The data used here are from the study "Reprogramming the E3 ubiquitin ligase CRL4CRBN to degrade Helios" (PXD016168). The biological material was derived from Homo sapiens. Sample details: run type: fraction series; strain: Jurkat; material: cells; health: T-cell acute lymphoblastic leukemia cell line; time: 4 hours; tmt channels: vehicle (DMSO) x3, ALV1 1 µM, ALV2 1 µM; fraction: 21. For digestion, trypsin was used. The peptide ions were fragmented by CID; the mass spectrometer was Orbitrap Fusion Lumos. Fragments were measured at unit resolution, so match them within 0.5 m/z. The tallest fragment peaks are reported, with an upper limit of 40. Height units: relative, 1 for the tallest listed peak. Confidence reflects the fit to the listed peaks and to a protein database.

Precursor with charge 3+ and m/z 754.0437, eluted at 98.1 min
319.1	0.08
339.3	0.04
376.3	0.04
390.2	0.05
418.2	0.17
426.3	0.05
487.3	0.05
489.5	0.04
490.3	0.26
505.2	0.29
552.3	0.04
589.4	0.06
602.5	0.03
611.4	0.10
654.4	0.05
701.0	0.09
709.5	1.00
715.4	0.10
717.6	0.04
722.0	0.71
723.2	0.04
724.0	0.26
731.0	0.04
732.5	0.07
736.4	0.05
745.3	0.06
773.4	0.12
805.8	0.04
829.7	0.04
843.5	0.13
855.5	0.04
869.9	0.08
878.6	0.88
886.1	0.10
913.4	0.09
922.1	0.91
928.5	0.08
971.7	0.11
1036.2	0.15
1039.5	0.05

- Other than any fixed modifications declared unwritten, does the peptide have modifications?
  Yes, record acetylation on the N-terminus, oxidation on M1, oxidation on M13 and a TMT 6/10/11-plex tag on K17.

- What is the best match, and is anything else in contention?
  [Acetyl]-M[Oxidation]EVSPLQPVNENM[Oxidation]QVNK[TMT6plex]
Assignment confidence: 99%
Close rivals: none found

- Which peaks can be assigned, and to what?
  319.1 = b2; 376.3 = y1; 390.2 = a3; 418.2 = b3; 487.3 = b4-H2O; 490.3 = y2; 505.2 = b4; 589.4 = y3; 611.4 = y8(2+); 709.5 = y10(2+); 715.4 = b6; 717.6 = y4; 773.4 = y11(2+); 843.5 = b7; 878.6 = y13(2+); 886.1 = b15(2+); 922.1 = y14(2+); 971.7 = y15(2+); 1036.2 = y16(2+); 1039.5 = b9